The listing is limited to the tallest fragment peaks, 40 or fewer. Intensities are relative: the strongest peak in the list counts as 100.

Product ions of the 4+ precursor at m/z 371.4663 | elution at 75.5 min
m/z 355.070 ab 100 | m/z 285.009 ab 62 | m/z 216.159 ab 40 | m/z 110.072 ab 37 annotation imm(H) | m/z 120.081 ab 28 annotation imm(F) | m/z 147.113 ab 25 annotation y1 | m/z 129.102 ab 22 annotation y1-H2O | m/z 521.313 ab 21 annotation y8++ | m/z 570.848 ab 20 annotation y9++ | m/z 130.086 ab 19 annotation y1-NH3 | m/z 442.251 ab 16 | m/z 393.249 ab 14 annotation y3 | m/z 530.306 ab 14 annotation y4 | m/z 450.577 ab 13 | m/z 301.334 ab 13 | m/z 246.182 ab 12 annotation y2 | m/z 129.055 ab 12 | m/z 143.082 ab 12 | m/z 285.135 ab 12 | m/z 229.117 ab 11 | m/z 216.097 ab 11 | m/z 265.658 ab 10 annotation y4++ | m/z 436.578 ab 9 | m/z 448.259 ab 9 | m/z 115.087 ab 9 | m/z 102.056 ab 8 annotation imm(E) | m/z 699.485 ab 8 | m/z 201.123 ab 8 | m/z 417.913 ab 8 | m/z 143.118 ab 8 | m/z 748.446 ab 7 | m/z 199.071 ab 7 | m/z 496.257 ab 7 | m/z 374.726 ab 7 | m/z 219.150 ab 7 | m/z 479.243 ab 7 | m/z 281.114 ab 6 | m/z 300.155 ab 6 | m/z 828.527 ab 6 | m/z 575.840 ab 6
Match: VNEVERLIHFVK 0.99
Calculated mass: 1481.8354 Da; Precursor mass error: +0.4 ppm; Bond coverage: 6 of 11; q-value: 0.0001; Neutral mass: 1481.836 Da; Order taken from the database: V1-E3, E5-I8

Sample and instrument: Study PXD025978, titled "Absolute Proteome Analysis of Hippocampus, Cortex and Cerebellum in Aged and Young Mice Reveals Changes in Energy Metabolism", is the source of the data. This sample is of Mus musculus origin. Sample conditions: strain: C57BL/10J; extract: SDS lysate, MED FASP LysC and trypsin digest. Proteins were subjected to digestion with trypsin. How were the spectra acquired? On Q Exactive HF, using HCD.